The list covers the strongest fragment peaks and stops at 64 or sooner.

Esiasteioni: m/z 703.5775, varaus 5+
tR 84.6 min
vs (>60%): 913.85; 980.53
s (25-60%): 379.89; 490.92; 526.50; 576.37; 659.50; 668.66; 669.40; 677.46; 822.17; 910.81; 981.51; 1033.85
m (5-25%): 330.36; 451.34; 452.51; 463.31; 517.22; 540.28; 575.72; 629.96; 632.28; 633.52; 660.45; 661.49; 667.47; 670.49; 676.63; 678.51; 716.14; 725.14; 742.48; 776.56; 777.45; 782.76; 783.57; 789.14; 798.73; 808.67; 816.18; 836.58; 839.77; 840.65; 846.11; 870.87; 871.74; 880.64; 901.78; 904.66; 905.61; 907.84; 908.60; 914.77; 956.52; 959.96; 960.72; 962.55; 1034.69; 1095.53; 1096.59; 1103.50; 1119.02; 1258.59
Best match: [+304.2054]-SALTVQFVQGIFVEK[+304.2054]YDPTIEDSYR (confidence 0.99)
PTMs: an iTRAQ 8-plex tag on the N-terminus and an iTRAQ 8-plex tag on K15; Theoretical neutral mass: 3512.8653 Da; Precursor mass error: -4.0 ppm; Cleavages seen: 15 of 24; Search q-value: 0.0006; Residues the ladder does not order: S1-A2, V8-I11, P18-I20, D22-R25
Annotated peaks: y4+ (540.28), y5+ (669.40), y8+ (980.53), y8++ (490.92), y9+ (1095.53), y10+ (1258.59), y10++ (629.96), y11++ (846.11), y12++ (910.81), y13++ (959.96), y14++ (1033.85), y18+++ (822.17), y20+++ (913.85), b2+ (463.31), b3+ (576.37), b4+ (677.46), b5+ (776.56), b6+ (904.66), b7++ (526.50), b12++ (798.73), y8-H2O+ (962.55), b4-H2O+ (659.50), b4-H2O+ isotope (660.45), y5+ isotope (670.49), b4+ isotope (678.51), b6+ isotope (905.61), y8+ isotope (981.51), y9+ isotope (1096.59)

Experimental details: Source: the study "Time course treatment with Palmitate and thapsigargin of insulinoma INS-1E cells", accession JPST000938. Source species: Rattus rattus. Conditions of this sample: material: INS-1E insulinoma cells; strain: INS-1E. Protease for the digest: trypsin. For these measurements the instrument was LTQ Orbitrap Velos and fragmentation was done by CID. Fragment m/z values are accurate only to about 0.5.